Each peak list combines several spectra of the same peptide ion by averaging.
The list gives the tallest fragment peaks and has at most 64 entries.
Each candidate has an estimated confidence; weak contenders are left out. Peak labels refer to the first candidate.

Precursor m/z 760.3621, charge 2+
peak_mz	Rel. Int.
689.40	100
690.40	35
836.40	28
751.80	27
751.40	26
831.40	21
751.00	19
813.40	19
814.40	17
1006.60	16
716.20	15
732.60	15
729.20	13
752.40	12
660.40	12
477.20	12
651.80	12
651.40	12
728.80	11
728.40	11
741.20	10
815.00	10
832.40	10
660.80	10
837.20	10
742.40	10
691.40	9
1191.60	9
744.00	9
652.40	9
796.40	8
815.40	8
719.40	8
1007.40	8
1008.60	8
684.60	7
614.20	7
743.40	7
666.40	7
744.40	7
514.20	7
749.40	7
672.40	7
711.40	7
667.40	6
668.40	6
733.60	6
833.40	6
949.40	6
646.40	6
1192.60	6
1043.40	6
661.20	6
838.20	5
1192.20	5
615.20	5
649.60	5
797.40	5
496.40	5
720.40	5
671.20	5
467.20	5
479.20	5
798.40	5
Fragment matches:
* 689.40 = y6
* 690.40 = y6 iso1
* 836.40 = y7
* 751.40 = prec-H2O(2+)
* 831.40 = b8
* 813.40 = b8-H2O
* 1006.60 = y9
* 660.40 = y12(2+)
* 477.20 = y4
* 832.40 = b8 iso1
* 1191.60 = y11
* 1007.40 = y9 iso1
* 666.40 = b7-H2O
* 514.20 = b5
* 672.40 = y6-NH3
* 949.40 = y8
* 1043.40 = b10
* 496.40 = b5-H2O
Candidate sequences:
#1 VTQGQGLM[Oxidation]PDNTSR - 0.99
Modifications: oxidation on M8
Formula: C60H102N20O24S
Calculated mass: 1518.7097 Da
Cleavages seen: 7 of 13
Residues the ladder does not order: V1-T2, G4-Q5, P9-D10, N11-R14

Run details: Source organism: Danio rerio. Frag. method: CID. Fragments were measured at unit resolution, so match them within 0.5 m/z.